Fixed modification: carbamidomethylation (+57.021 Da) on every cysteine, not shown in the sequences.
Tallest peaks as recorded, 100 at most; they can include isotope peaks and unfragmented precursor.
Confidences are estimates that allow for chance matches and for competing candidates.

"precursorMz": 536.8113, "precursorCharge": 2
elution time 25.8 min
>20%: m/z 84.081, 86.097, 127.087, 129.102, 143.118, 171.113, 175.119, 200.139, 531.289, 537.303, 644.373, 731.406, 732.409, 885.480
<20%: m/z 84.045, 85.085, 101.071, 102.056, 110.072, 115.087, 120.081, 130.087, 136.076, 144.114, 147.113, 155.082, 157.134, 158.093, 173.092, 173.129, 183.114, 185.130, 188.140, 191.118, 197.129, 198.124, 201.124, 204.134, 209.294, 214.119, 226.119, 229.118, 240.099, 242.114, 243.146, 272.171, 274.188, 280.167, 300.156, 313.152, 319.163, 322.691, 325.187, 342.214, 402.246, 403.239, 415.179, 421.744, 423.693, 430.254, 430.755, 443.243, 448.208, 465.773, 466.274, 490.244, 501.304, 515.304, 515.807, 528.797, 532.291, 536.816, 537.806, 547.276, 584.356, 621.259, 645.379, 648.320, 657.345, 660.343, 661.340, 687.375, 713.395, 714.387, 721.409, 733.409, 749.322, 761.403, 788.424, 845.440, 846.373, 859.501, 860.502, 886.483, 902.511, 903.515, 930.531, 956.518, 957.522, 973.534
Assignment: unknown
Measured neutral mass: 1071.608 Da

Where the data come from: Species: Burkholderia sp. H5.7(2011). Sample details: strain: SRS-46; genome: SAMN08567954; material: cells; treatment: untreated (no uranium); dose: 0 µM uranium; time: 1 day; medium: 4 M medium with 0.04% yeast extract. The proteins had been digested by trypsin. The mass spectrometer was Q Exactive.